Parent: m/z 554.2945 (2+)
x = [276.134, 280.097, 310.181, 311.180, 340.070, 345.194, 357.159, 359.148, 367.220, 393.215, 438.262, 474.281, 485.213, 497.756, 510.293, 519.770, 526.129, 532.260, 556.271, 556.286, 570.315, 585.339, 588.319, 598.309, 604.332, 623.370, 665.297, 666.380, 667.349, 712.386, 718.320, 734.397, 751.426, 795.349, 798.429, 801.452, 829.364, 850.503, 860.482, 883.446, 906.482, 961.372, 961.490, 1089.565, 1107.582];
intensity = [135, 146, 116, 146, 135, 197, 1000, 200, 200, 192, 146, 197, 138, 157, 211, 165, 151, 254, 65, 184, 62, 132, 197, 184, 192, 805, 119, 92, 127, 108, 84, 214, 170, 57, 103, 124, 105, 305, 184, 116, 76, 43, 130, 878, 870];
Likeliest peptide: C[+57.0215]PVQITVYK, 99%
Elemental formula: C50H82N12O14S | Theoretical neutral mass: 1106.5794 Da | Backbone bonds with an ion: 7 of 8 | Protein: Large ribosomal subunit protein uL11 (rplK, A5FIK2) | Neutral mass: 1106.574 Da | Termini: one end was not made by the enzyme | Stretches of unproven order: T6-V7
What each peak is:
  310.181 y2
  357.159 b3
  367.220 y6-H2O(2+)
  474.281 y8(2+)
  485.213 b4
  510.293 y4
  598.309 b5
  623.370 y5
  734.397 y6-NH3
  751.426 y6
  798.429 b7
  850.503 y7
  961.490 b8
  1107.582 prec

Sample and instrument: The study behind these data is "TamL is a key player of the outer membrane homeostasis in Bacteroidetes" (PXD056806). Material from Flavobacterium johnsoniae was analysed. Sample details: medium: CYE medium. enzyme=trypsin. Tandem mass spectra were obtained on timsTOF Pro.